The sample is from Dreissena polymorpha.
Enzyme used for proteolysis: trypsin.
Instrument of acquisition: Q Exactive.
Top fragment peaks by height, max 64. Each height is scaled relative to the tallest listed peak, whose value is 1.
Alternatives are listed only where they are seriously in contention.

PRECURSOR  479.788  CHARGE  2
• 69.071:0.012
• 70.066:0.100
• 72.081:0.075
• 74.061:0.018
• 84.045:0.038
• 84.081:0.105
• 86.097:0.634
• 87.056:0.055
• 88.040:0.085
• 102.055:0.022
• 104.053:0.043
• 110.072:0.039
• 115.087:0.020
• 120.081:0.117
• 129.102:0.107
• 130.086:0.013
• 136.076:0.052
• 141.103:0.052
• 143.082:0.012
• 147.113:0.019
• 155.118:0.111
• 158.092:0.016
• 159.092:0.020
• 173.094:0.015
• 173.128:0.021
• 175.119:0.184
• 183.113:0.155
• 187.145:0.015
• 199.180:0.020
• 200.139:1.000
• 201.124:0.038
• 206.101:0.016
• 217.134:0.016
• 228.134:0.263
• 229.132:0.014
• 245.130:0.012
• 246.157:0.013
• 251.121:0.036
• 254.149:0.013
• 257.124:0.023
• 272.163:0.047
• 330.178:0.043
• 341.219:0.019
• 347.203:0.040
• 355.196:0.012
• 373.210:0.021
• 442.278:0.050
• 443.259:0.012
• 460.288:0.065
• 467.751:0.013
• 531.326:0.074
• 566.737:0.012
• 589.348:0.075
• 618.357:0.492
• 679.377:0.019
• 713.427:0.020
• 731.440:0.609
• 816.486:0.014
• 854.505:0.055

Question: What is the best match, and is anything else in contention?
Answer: NIISALTAR, probability 0.99

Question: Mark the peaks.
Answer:
74.06  immonium T
86.10  immonium L/I
87.06  a1
158.09  y1-NH3
173.09  TA internal
173.13  IS-CO internal
175.12  y1
183.11  IS-H2O internal
200.14  a2
201.12  IS internal
228.13  b2
229.13  y2-NH3
246.16  y2
254.15  ISA-H2O internal
272.16  ISA internal
330.18  y3-NH3
341.22  b3
347.20  y3
373.21  SALT internal
442.28  y4-H2O
443.26  y4-NH3
460.29  y4
531.33  y5
618.36  y6
731.44  y7